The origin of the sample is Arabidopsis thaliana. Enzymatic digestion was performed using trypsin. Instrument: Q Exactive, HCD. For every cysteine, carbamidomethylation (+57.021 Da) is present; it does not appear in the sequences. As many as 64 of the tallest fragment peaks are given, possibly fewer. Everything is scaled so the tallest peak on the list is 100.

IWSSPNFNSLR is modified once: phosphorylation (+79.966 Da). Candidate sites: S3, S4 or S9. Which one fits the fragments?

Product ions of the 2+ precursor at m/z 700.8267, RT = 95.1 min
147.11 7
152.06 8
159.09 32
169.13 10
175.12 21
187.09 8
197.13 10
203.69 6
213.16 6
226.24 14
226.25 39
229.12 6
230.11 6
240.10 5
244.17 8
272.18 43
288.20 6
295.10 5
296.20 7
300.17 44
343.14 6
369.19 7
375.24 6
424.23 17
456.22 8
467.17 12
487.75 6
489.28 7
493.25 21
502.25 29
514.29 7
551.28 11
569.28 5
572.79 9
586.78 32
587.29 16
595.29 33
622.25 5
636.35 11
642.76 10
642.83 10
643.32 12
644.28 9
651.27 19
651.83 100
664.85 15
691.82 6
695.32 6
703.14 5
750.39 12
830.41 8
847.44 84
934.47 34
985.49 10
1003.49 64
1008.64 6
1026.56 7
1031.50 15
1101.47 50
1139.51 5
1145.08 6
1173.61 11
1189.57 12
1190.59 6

Modified at S3: IWS[Phospho]SPNFNSLR. The observation of b3 at 467.17 and y8 at 934.47 is consistent with S3 and inconsistent with S4. S3, not S9, is consistent with y7^2+ at 424.23, y7 at 847.44 and y8 at 934.47.

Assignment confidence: fairly confident
Marked peaks: 159.09 is imm. W; 175.12 is y1; 272.18 is a2; 288.20 is y2; 300.17 is b2; 369.19 is b3-H3PO4; 375.24 is y3; 424.23 is y7^2+; 456.22 is b4-H3PO4; 467.17 is b3; 489.28 is y4; 502.25 is y9-H3PO4^2+; 595.29 is y10-H3PO4^2+; 636.35 is y5; 644.28 is y10^2+; 651.83 is precursor-H3PO4^2+; 691.82 is precursor-H2O^2+; 750.39 is y6; 830.41 is y7-NH3; 847.44 is y7; 934.47 is y8; 1003.49 is y9-H3PO4; 1101.47 is y9; 1189.57 is y10-H3PO4